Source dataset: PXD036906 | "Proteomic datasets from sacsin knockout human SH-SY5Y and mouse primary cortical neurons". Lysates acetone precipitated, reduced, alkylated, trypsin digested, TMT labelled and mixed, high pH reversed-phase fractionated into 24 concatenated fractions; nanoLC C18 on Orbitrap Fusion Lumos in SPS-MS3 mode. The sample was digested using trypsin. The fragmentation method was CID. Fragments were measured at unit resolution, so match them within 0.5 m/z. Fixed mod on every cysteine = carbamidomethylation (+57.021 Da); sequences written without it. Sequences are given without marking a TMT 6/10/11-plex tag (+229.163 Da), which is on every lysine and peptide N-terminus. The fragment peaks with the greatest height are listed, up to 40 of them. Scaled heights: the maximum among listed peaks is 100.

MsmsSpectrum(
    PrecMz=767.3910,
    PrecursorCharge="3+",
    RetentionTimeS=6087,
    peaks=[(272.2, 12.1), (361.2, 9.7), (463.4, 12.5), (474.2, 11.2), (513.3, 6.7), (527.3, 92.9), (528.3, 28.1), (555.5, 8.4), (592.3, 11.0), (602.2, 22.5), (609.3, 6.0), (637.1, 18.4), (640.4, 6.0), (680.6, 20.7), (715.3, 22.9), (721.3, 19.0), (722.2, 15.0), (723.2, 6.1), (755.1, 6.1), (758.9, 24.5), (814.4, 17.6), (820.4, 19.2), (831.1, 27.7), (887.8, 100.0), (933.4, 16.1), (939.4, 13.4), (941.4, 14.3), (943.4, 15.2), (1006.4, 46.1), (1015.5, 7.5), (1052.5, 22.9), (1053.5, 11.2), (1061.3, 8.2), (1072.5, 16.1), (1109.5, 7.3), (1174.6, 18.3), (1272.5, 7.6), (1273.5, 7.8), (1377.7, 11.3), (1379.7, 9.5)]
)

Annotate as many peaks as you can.
y2	272.2
b3	513.3
y5	527.3
y5 M+1	528.3
b4-18	592.3
b10(2+)	637.1
y6	640.4
b11(2+)	680.6
b14(2+)	831.1
b15(2+)	887.8
b7	939.4
y9	941.4
b18-18(2+)	1006.4
b18(2+)	1015.5
b8	1052.5
b8 M+1	1053.5
b9	1109.5
b10	1272.5

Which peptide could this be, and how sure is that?
GPEPDTIIGYSGEDLPSAPR (99%)